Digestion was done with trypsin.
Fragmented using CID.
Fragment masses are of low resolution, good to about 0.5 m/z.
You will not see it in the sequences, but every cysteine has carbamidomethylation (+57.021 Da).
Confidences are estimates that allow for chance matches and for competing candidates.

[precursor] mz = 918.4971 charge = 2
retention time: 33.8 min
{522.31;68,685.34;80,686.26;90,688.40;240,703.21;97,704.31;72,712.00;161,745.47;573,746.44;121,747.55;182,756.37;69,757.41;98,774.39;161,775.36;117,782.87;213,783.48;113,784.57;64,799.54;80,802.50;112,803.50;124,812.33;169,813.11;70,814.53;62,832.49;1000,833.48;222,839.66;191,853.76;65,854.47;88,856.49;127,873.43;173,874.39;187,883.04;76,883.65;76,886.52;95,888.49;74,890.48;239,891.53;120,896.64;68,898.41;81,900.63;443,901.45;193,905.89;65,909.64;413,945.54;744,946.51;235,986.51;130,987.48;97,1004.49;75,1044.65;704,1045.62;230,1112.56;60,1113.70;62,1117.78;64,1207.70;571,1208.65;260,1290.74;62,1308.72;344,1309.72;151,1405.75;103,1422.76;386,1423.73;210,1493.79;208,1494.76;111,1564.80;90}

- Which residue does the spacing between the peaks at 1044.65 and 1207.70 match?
  gap=163.05; residue=tyrosine (Y); residue mass=163.06

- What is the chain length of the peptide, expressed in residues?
  It has 18 residues.

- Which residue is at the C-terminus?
  That is lysine (K).

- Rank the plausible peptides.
  - ASIAANTYVISGPSTQKK [0.99]

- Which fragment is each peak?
  832.49 y8, 945.54 y9, 1044.65 y10, 745.47 y7, 1207.70 y11, 909.64 parent-H2O^2, 1422.76 y13, 1308.72 y12, 1208.65 y11 isotope, 688.40 y6, 946.51 y9 isotope, 1045.62 y10 isotope, 833.48 y8 isotope, 782.87 y15^2, 1423.73 y13 isotope, 1493.79 y14, 839.66 y16^2, 874.39 b9-NH3, 747.55 y14^2, 873.43 b9-H2O, 774.39 b8-H2O, 712.00 y13^2, 1309.72 y12 isotope, 986.51 b10-H2O, 746.44 y7 isotope, 1494.76 y14 isotope, 1405.75 y13-NH3 or a15, 1564.80 y15, 883.04 y17^2, 1004.49 b10, 814.53 y8-H2O, 1290.74 y12-H2O

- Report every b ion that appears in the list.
  b10.

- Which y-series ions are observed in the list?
  y6, y7, y8, y9, y10, y11, y12, y13, y14, y15, y16 and y17.